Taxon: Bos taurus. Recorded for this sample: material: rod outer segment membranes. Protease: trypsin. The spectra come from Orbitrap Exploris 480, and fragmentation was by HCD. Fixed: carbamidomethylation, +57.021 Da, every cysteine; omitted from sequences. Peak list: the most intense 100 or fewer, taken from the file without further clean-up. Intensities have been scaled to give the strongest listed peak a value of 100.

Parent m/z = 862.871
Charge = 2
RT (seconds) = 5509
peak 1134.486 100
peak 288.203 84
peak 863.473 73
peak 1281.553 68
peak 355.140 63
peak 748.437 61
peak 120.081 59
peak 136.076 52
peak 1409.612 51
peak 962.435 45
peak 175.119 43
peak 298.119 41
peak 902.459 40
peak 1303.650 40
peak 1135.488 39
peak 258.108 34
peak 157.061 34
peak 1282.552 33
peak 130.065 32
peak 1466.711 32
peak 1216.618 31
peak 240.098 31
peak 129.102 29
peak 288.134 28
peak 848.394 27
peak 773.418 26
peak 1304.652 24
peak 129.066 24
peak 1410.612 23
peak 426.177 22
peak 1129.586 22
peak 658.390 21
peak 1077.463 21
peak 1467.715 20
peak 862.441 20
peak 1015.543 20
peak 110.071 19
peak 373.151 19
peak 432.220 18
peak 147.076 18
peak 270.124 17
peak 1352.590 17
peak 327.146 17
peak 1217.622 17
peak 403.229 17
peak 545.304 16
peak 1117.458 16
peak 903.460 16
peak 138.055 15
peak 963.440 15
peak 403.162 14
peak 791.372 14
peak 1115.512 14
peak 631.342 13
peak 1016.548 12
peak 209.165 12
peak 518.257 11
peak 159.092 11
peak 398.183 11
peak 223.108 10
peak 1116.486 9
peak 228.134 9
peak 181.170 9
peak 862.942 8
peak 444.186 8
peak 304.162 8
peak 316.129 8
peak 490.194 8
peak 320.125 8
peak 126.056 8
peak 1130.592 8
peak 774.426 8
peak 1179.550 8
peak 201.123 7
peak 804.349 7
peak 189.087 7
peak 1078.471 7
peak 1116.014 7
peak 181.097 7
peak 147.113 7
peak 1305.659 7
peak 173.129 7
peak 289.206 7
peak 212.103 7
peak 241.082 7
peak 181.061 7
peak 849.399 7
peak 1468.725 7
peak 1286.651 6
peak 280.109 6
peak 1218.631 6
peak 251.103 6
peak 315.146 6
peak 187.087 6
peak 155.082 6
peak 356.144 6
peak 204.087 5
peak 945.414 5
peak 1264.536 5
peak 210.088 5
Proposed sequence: EWGAFGDNGCLDDIR [high, 85%]; or EWGAFGDNGCLDDLR [very low, 10%]
PTMs: only the fixed ones | Calculated mass: 1723.7260 Da | Bond coverage: 13 of 14 | Neutral mass: 1723.727 Da
What each peak is under the best match: 1134.486 is y10, 288.203 is y2, 1281.553 is y11, 355.140 is b3-H2O, 120.081 is immonium F, 1409.612 is y13, 962.435 is y8, 175.119 is y1, 298.119 is b2-H2O, 1135.488 is y10 iso1, 1282.552 is y11 iso1, 288.134 is a2, 848.394 is y7, 129.066 is internal GA, 1410.612 is y13 iso1, 426.177 is b4-H2O, 1077.463 is y9, 373.151 is b3, 1352.590 is y12, 403.229 is y3, 1117.458 is y10-NH3, 963.440 is y8 iso1, 791.372 is y6, 631.342 is y5, 518.257 is y4, 159.092 is immonium W, 444.186 is b4, 316.129 is b2, 320.125 is internal FGD, 1078.471 is y9 iso1, 289.206 is y2 iso1, 849.399 is y7 iso1, 315.146 is internal WGA, 356.144 is b3-H2O iso1, 945.414 is y8-NH3, 1264.536 is y11-NH3